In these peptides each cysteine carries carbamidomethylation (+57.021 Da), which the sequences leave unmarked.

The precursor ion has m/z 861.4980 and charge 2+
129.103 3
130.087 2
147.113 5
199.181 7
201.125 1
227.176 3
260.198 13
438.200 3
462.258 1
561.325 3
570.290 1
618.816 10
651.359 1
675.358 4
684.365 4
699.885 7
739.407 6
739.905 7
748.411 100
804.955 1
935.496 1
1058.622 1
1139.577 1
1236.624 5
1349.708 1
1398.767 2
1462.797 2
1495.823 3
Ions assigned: 129.103 y1-H2O, 130.087 y1-NH3, 147.113 y1, 199.181 a2, 227.176 b2, 260.198 y2, 438.200 int(PPQD), 462.258 y4, 561.325 y5, 651.359 y11++, 699.885 y12++, 739.407 y13-H2O++, 739.905 y13-NH3++, 748.411 y13++, 804.955 y14++, 1058.622 y9, 1398.767 y12, 1462.797 b13, 1495.823 y13
Peptide candidates: {"LIPPQDILRDVSDLK": "99%"}
Modified residues: none
Calculated mass: 1720.9723 Da
Precursor error: +5.3 ppm
Protein: Exocyst complex component 4 (EXOC4, Q96A65)
Residues: 694-708
Organism: Homo sapiens
Precursor neutral mass: 1720.981 Da
Residues the ladder does not order: Q5-D6, I7-D10, S12-D13

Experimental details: Organism of origin: Homo sapiens. Recorded for this sample: material: colorectal tissue, microdissected cells (FFPE); clinical group: adenoma. Protein cleavage by trypsin. Acquired with HCD fragmentation.